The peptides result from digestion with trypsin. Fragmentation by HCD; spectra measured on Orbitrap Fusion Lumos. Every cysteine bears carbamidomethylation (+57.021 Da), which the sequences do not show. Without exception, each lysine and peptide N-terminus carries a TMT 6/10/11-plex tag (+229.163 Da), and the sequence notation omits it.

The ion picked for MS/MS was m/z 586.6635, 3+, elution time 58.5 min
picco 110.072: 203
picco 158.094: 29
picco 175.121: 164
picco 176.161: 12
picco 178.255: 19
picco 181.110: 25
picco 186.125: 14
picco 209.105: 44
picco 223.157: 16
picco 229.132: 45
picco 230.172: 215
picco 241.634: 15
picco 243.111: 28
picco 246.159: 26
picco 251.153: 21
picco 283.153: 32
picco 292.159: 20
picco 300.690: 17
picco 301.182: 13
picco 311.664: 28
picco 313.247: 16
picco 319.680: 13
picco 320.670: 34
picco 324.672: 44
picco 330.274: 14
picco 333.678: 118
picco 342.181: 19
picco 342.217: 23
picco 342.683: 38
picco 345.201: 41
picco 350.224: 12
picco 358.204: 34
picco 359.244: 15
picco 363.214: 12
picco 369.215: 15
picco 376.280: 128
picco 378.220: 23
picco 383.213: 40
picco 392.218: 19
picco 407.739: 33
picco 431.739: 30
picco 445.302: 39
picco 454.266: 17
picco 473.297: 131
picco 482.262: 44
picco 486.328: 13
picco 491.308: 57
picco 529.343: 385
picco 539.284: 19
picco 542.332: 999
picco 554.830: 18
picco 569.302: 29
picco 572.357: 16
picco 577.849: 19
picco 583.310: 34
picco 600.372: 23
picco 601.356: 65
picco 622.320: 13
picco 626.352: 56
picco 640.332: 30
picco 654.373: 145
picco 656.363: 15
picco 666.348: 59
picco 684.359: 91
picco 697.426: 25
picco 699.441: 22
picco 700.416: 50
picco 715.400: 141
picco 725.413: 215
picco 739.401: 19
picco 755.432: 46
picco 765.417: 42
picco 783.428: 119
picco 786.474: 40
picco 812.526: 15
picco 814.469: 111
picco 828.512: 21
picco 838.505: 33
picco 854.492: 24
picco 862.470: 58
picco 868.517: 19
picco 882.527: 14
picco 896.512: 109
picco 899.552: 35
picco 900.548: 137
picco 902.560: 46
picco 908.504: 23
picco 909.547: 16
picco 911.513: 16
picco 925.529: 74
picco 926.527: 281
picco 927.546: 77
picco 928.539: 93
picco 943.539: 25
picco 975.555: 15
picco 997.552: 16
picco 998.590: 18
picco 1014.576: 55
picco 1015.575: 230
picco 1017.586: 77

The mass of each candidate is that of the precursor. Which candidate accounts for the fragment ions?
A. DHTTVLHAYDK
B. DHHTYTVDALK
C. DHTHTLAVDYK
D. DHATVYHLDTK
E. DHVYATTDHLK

Option A. Looking at matched b and y ions, we get 18 for A, 4 for B, 7 for C, 4 for D and 6 for E.

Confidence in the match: confident, 99%
Assignments:
immonium H: 110.072
whole tag: 230.172
b2 2+: 241.634
y2 2+: 246.159
b3-H2O 2+: 283.153
b3 2+: 292.159
b4-H2O 2+: 333.678
b4 2+: 342.683
b1: 345.201
int(VLH): 350.224
y1: 376.280
b5-H2O 2+: 383.213
b5 2+: 392.218
y5 2+: 431.739
a2: 454.266
y2-H2O: 473.297
b2: 482.262
y2: 491.308
b3: 583.310
y3: 654.373
a4: 656.363
b4-H2O: 666.348
b4: 684.359
y4: 725.413
a5: 755.432
b5-H2O: 765.417
b5: 783.428
y5: 862.470
a6: 868.517
b6: 896.512
y6: 975.555